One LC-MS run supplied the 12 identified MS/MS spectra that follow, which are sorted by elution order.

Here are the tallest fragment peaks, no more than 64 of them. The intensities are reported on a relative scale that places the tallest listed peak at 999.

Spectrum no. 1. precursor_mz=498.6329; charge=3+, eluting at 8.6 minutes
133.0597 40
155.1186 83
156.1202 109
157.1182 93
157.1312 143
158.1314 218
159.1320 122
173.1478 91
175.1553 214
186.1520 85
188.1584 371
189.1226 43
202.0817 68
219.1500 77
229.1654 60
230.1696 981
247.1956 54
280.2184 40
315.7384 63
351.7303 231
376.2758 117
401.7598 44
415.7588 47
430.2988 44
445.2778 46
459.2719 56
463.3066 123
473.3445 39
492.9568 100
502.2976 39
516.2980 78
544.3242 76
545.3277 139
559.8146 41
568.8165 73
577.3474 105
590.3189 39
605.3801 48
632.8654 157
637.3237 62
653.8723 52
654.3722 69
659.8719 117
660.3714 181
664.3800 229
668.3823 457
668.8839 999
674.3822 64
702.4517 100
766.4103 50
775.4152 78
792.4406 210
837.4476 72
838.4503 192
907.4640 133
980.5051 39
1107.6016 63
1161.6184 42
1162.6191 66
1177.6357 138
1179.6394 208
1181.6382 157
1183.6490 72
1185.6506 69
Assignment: (tmt)-K(tmt)DQSNSK(tmt) (prob. 0.99)
Precursor error: -3.3 ppm
From protein: Small ribosomal subunit protein uS2c (rps2, A0A2K9YRY2)
Peak labels:
* 376.2758 = y1+
* 463.3066 = y2+
* 577.3474 = y3+
* 664.3800 = y4+
* 792.4406 = y5+
* 907.4640 = y6+
* 702.4517 = b2+
* 351.7303 = b2++
* 415.7588 = b3++
* 459.2719 = b4++
* 516.2980 = b5++
* 559.8146 = b6++
* 775.4152 = y5-NH3+
* 492.9568 = precursor-NH3+++
* 230.1696 = cleaved tag

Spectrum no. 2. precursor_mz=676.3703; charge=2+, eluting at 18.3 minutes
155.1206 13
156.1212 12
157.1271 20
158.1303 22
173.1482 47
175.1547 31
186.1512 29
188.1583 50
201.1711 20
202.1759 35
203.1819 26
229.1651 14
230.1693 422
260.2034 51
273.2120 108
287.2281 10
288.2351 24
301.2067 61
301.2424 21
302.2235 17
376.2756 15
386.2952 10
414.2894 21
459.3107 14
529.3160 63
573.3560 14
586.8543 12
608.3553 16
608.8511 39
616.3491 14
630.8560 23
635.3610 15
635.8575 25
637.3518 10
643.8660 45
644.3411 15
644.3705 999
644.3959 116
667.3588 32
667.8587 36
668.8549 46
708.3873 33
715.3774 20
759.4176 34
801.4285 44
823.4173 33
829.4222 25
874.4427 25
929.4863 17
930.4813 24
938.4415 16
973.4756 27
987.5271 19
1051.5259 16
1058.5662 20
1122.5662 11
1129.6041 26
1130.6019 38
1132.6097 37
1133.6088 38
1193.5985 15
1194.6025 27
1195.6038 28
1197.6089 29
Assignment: (tmt)-ALDDANM(ox)K(tmt) (prob. 0.99)
Precursor error: +3.1 ppm
Peak labels:
* 376.2756 = y1+
* 637.3518 = y3+
* 708.3873 = y4+
* 823.4173 = y5+
* 938.4415 = y6+
* 1051.5259 = y7+
* 301.2067 = b1+
* 414.2894 = b2+
* 529.3160 = b3+
* 644.3411 = b4+
* 715.3774 = b5+
* 829.4222 = b6+
* 459.3107 = y2-CH4SO+
* 573.3560 = y3-CH4SO+
* 759.4176 = y5-CH4SO+
* 874.4427 = y6-CH4SO+
* 987.5271 = y7-CH4SO+
* 273.2120 = a1+
* 386.2952 = a2+
* 616.3491 = a4+
* 801.4285 = a6+
* 644.3705 = precursor-CH4SO++
* 667.3588 = precursor-H2O++
* 667.8587 = precursor-NH3++
* 230.1693 = cleaved tag

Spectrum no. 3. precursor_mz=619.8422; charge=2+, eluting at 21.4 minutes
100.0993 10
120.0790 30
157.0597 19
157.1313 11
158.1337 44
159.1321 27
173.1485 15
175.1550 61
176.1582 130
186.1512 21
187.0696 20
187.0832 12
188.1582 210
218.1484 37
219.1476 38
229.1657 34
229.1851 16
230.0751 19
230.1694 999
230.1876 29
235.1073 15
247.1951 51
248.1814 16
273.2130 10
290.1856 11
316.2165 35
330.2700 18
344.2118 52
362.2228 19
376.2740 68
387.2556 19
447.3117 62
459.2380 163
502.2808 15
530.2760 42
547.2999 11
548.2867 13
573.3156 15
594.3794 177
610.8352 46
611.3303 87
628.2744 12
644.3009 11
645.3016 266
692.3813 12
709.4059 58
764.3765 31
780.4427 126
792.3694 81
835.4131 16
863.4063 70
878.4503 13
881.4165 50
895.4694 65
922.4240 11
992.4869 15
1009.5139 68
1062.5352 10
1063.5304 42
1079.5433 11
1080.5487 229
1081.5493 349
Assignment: (tmt)-NDADFAK(tmt) (prob. 0.99)
Precursor error: -0.8 ppm
Peak labels:
* 376.2740 = y1+
* 447.3117 = y2+
* 594.3794 = y3+
* 709.4059 = y4+
* 780.4427 = y5+
* 895.4694 = y6+
* 344.2118 = b1+
* 459.2380 = b2+
* 530.2760 = b3+
* 645.3016 = b4+
* 792.3694 = b5+
* 863.4063 = b6+
* 692.3813 = y4-NH3+
* 878.4503 = y6-NH3+
* 628.2744 = b4-NH3+
* 316.2165 = a1+
* 502.2808 = a3+
* 764.3765 = a5+
* 835.4131 = a6+
* 610.8352 = precursor-H2O++
* 611.3303 = precursor-NH3++
* 120.0790 = Imm-F
* 230.1694 = cleaved tag

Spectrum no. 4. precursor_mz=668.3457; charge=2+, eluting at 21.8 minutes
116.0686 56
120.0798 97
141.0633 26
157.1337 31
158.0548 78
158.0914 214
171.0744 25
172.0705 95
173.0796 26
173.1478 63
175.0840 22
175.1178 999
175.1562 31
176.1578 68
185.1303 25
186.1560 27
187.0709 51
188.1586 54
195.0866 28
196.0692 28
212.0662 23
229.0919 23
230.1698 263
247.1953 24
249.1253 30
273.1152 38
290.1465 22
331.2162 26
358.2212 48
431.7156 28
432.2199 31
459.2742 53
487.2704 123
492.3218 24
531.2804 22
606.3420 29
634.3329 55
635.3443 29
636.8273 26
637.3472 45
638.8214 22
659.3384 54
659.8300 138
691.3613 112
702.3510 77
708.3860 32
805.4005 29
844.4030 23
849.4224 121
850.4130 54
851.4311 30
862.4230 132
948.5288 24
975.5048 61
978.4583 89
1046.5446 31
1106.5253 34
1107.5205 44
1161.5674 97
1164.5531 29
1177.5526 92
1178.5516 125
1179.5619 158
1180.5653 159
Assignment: (tmt)-QEFGNGLADR (prob. 0.99)
Precursor error: -1.0 ppm
From protein: Uncharacterized protein (HaLaN_03893, A0A699YRI5)
Peak labels:
* 175.1178 = y1+
* 290.1465 = y2+
* 531.2804 = y5+
* 702.3510 = y7+
* 849.4224 = y8+
* 978.4583 = y9+
* 487.2704 = b2+
* 634.3329 = b3+
* 691.3613 = b4+
* 805.4005 = b5+
* 862.4230 = b6+
* 975.5048 = b7+
* 1046.5446 = b8+
* 1161.5674 = b9+
* 158.0914 = y1-NH3+
* 273.1152 = y2-NH3+
* 844.4030 = b6-H2O+
* 459.2742 = a2+
* 606.3420 = a3+
* 659.3384 = precursor-H2O++
* 659.8300 = precursor-NH3++
* 172.0705 = int(GN)
* 187.0709 = int(AD)
* 229.0919 = int(GNG)
* 120.0798 = Imm-F
* 230.1698 = cleaved tag

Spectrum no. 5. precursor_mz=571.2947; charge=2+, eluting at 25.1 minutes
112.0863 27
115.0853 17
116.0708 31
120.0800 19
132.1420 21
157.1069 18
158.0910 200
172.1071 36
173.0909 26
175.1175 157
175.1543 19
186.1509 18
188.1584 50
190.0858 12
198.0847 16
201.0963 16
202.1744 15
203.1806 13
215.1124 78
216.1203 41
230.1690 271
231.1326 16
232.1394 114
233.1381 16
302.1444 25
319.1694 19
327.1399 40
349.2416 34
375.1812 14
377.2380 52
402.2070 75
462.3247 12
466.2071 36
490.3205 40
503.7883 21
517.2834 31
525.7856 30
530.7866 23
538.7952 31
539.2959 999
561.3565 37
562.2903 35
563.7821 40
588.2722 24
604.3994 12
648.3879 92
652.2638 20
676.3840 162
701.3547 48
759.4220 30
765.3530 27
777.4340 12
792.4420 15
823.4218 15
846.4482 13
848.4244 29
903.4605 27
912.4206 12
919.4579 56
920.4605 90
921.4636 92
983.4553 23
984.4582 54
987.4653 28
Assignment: (tmt)-FLADM(ox)SGR (prob. 0.99)
Precursor error: -4.5 ppm
From protein: Strictosidine synthase (HaLaN_19023, A0A699ZKW0)
Peak labels:
* 175.1175 = y1+
* 232.1394 = y2+
* 319.1694 = y3+
* 466.2071 = y4+
* 652.2638 = y6+
* 765.3530 = y7+
* 377.2380 = b1+
* 490.3205 = b2+
* 561.3565 = b3+
* 676.3840 = b4+
* 823.4218 = b5+
* 157.1069 = y1-H2O+
* 158.0910 = y1-NH3+
* 215.1124 = y2-NH3+
* 302.1444 = y3-NH3+
* 402.2070 = y4-CH4SO+
* 588.2722 = y6-CH4SO+
* 701.3547 = y7-CH4SO+
* 759.4220 = b5-CH4SO+
* 846.4482 = b6-CH4SO+
* 349.2416 = a1+
* 462.3247 = a2+
* 648.3879 = a4+
* 539.2959 = precursor-CH4SO++
* 562.2903 = precursor-H2O++
* 112.0863 = Imm-R-NH3
* 120.0800 = Imm-F
* 230.1690 = cleaved tag

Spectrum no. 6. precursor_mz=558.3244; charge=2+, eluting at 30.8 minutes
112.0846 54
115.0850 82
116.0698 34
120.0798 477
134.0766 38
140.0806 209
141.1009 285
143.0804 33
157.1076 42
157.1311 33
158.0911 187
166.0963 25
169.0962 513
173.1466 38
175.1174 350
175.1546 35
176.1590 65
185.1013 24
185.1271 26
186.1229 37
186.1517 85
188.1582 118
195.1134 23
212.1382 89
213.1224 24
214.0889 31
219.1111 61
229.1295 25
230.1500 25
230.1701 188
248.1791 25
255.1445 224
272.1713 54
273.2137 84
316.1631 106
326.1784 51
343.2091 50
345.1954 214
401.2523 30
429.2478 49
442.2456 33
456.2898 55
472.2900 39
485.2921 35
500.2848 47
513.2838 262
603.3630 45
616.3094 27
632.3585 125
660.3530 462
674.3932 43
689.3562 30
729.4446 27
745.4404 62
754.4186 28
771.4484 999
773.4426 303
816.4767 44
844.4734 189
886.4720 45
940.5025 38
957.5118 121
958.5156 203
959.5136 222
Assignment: (tmt)-DPAFLAPR (prob. 0.99)
Precursor error: +0.4 ppm
From protein: ABC transporter G family member 2 (HaLaN_10270, A0A699YX66)
Peak labels:
* 175.1174 = y1+
* 272.1713 = y2+
* 343.2091 = y3+
* 456.2898 = y4+
* 603.3630 = y5+
* 674.3932 = y6+
* 771.4484 = y7+
* 345.1954 = b1+
* 442.2456 = b2+
* 513.2838 = b3+
* 660.3530 = b4+
* 773.4426 = b5+
* 844.4734 = b6+
* 157.1076 = y1-H2O+
* 158.0911 = y1-NH3+
* 255.1445 = y2-NH3+
* 326.1784 = y3-NH3+
* 754.4186 = y7-NH3+
* 485.2921 = a3+
* 632.3585 = a4+
* 745.4404 = a5+
* 816.4767 = a6+
* 141.1009 = int(PA-CO)
* 157.1311 = int(LA-CO)
* 169.0962 = int(PA)
* 185.1271 = int(LA)
* 219.1111 = int(AF)
* 316.1631 = int(PAF)
* 429.2478 = int(PAFL)
* 500.2848 = int(PAFLA)
* 120.0798 = Imm-F
* 230.1701 = cleaved tag

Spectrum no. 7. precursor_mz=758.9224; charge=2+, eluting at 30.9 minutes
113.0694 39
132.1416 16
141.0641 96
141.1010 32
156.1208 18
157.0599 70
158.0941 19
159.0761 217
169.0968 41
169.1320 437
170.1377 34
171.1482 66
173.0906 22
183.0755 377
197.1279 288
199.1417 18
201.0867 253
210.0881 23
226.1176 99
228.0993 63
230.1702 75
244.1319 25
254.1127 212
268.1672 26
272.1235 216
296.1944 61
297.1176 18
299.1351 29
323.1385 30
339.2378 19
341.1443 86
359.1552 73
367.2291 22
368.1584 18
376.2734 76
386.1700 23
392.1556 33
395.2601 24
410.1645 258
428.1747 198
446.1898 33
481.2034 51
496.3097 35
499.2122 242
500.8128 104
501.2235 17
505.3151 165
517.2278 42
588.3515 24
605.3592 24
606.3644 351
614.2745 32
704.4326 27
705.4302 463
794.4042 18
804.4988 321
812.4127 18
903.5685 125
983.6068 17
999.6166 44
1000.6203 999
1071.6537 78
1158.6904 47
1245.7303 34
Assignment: (ac)-ASASSAPVVVTEK(tmt) (prob. 0.99)
Precursor error: -3.0 ppm
From protein: Uncharacterized protein (HaLaN_25103, A0A699ZZP4)
Peak labels:
* 376.2734 = y1+
* 505.3151 = y2+
* 606.3644 = y3+
* 705.4302 = y4+
* 804.4988 = y5+
* 903.5685 = y6+
* 1000.6203 = y7+
* 500.8128 = y7++
* 1071.6537 = y8+
* 1158.6904 = y9+
* 1245.7303 = y10+
* 201.0867 = b2+
* 272.1235 = b3+
* 359.1552 = b4+
* 446.1898 = b5+
* 517.2278 = b6+
* 614.2745 = b7+
* 812.4127 = b9+
* 588.3515 = y3-H2O+
* 983.6068 = y7-NH3+
* 183.0755 = b2-H2O+
* 254.1127 = b3-H2O+
* 341.1443 = b4-H2O+
* 428.1747 = b5-H2O+
* 499.2122 = b6-H2O+
* 794.4042 = b9-H2O+
* 173.0906 = a2+
* 244.1319 = a3+
* 141.0641 = int(SA-H2O)
* 141.1010 = int(AP-CO)
* 159.0761 = int(SA)
* 169.0968 = int(AP)
* 169.1320 = int(PV-CO)
* 171.1482 = int(VV-CO)
* 197.1279 = int(PV)
* 199.1417 = int(VV)
* 268.1672 = int(APV)
* 296.1944 = int(PVV)
* 496.3097 = int(PVVVT)
* 230.1702 = cleaved tag

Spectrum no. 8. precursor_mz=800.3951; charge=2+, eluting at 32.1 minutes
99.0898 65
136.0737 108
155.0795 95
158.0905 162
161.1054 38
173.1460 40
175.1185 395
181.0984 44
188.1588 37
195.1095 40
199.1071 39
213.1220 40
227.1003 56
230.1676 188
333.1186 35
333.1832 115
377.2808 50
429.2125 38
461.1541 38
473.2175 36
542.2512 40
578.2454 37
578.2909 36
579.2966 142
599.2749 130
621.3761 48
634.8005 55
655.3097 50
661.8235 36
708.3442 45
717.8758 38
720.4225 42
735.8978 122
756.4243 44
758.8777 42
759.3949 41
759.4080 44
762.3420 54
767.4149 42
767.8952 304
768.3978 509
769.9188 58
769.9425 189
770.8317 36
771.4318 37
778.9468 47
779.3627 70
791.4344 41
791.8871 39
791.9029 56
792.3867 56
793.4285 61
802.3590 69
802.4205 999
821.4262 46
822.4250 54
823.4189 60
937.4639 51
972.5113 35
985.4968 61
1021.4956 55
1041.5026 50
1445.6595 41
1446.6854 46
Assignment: (tmt)-SFDEIYGPEASR (prob. 0.99)
Precursor error: -1.4 ppm
Peak labels:
* 175.1185 = y1+
* 333.1832 = y3+
* 779.3627 = y7+
* 1021.4956 = y9+
* 579.2966 = b3+
* 708.3442 = b4+
* 821.4262 = b5+
* 1041.5026 = b7+
* 158.0905 = y1-NH3+
* 542.2512 = y5-NH3+
* 599.2749 = y6-NH3+
* 762.3420 = y7-NH3+
* 793.4285 = a5+
* 791.8871 = precursor-NH3++
* 136.0737 = Imm-Y
* 230.1676 = cleaved tag
* 792.3867 = precursor-NH3++ iso1

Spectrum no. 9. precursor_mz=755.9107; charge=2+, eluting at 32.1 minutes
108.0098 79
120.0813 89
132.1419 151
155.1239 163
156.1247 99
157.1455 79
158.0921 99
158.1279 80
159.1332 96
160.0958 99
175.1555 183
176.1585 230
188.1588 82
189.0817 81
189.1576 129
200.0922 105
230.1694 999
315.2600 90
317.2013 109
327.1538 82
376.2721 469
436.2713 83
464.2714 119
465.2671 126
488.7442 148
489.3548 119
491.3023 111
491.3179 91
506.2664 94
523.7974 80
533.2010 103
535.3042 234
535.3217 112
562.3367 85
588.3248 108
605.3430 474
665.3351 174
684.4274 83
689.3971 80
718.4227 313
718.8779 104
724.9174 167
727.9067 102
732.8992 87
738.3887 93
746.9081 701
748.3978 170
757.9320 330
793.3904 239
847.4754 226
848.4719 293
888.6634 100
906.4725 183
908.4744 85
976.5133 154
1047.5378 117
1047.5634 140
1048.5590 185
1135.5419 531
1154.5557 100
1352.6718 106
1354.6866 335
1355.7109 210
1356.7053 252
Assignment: (tmt)-SFAEELNDK(tmt) (prob. 0.99)
Precursor error: -0.8 ppm
From protein: VID27 domain-containing protein (HaLaN_05945, A0A699YUY0)
Peak labels:
* 376.2721 = y1+
* 491.3023 = y2+
* 605.3430 = y3+
* 718.4227 = y4+
* 847.4754 = y5+
* 976.5133 = y6+
* 1047.5634 = y7+
* 317.2013 = b1+
* 464.2714 = b2+
* 535.3042 = b3+
* 793.3904 = b5+
* 906.4725 = b6+
* 1135.5419 = b8+
* 588.3248 = y3-NH3+
* 436.2713 = a2+
* 746.9081 = precursor-H2O++
* 120.0813 = Imm-F
* 230.1694 = cleaved tag

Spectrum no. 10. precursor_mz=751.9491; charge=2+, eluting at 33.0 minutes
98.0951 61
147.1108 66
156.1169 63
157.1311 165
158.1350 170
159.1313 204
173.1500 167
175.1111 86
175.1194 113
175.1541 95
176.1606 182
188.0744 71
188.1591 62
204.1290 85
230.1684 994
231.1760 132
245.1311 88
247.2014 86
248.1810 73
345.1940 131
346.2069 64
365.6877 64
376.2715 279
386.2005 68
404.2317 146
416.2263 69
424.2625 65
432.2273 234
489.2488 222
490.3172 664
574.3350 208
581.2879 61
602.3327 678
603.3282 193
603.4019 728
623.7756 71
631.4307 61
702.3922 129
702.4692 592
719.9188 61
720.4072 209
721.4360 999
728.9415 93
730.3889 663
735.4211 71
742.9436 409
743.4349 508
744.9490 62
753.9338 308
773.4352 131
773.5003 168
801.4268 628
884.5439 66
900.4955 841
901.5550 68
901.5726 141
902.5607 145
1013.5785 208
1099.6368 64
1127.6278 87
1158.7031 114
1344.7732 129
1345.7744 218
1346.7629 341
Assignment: (tmt)-DSGIQAVINK(tmt) (prob. 0.99)
Precursor error: -2.2 ppm
From protein: Protein GPR107 (HaLaN_07828, A0A699YQM2)
Peak labels:
* 376.2715 = y1+
* 490.3172 = y2+
* 603.4019 = y3+
* 702.4692 = y4+
* 773.5003 = y5+
* 901.5726 = y6+
* 1158.7031 = y9+
* 345.1940 = b1+
* 432.2273 = b2+
* 489.2488 = b3+
* 602.3327 = b4+
* 730.3889 = b5+
* 801.4268 = b6+
* 900.4955 = b7+
* 1013.5785 = b8+
* 1127.6278 = b9+
* 884.5439 = y6-NH3+
* 404.2317 = a2+
* 574.3350 = a4+
* 702.3922 = a5+
* 773.4352 = a6+
* 742.9436 = precursor-H2O++
* 743.4349 = precursor-NH3++
* 386.2005 = int(SGIQ)
* 230.1684 = cleaved tag

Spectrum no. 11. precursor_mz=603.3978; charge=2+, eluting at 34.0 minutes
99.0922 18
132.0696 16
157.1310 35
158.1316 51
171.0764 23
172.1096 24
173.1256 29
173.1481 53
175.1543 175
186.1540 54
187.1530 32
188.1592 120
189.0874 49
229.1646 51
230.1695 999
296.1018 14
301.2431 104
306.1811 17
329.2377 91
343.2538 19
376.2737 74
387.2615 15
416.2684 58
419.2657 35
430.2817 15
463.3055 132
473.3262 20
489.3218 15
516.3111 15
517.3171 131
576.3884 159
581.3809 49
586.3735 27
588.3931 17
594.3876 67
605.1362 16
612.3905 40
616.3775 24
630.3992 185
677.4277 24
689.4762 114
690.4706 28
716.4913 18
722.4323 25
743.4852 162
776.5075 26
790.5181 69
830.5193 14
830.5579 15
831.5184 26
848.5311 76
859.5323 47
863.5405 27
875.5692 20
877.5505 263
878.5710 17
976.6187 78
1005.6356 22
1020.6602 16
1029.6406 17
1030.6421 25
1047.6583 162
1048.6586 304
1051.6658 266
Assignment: (tmt)-TVSILSK(tmt) (prob. 0.98)
Precursor error: +1.1 ppm
From protein: RNA polymerase alpha protein (SG3EUKT974347.1, A0A2K9YRJ7)
Peak labels:
* 376.2737 = y1+
* 463.3055 = y2+
* 576.3884 = y3+
* 689.4762 = y4+
* 776.5075 = y5+
* 875.5692 = y6+
* 430.2817 = b2+
* 517.3171 = b3+
* 630.3992 = b4+
* 743.4852 = b5+
* 830.5193 = b6+
* 612.3905 = b4-H2O+
* 489.3218 = a3+
* 594.3876 = precursor-H2O++
* 230.1695 = cleaved tag

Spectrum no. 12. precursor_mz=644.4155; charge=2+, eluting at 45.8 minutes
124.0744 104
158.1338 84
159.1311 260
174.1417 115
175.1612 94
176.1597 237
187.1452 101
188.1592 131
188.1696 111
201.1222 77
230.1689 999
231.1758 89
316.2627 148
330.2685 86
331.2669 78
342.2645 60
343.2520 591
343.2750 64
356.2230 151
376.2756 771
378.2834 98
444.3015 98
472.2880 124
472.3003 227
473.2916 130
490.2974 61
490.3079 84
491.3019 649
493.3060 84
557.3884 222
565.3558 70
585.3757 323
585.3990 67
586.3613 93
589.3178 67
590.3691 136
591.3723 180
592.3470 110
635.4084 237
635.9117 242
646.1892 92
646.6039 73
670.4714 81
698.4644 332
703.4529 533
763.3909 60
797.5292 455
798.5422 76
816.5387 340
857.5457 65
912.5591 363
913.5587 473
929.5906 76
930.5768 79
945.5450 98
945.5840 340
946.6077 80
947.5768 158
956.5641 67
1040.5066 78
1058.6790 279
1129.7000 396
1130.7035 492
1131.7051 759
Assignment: (tmt)-IELLVDK(tmt) (prob. 0.98)
Precursor error: -3.9 ppm
From protein: Uncharacterized protein (HaLaN_13487, A0A699Z4E6)
Peak labels:
* 376.2756 = y1+
* 491.3019 = y2+
* 590.3691 = y3+
* 703.4529 = y4+
* 816.5387 = y5+
* 945.5840 = y6+
* 473.2916 = y6++
* 343.2520 = b1+
* 472.3003 = b2+
* 585.3757 = b3+
* 698.4644 = b4+
* 797.5292 = b5+
* 912.5591 = b6+
* 444.3015 = a2+
* 557.3884 = a3+
* 670.4714 = a4+
* 635.4084 = precursor-H2O++
* 635.9117 = precursor-NH3++
* 230.1689 = cleaved tag

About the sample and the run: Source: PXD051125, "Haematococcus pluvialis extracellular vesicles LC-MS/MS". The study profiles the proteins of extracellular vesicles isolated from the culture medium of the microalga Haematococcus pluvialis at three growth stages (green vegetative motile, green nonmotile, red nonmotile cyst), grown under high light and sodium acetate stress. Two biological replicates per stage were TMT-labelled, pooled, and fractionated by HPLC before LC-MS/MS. Recorded for this sample: organism: Haematococcus pluvialis; material: extracellular vesicles from culture medium; treatment: high light (350 µmol/m2/s) and sodium acetate (45 mM) stress; extract: exosome protein extraction kit, tryptic peptides; method: TMT labelling, HPLC fractionation, LC-MS/MS. Protein digestion was performed with trypsin.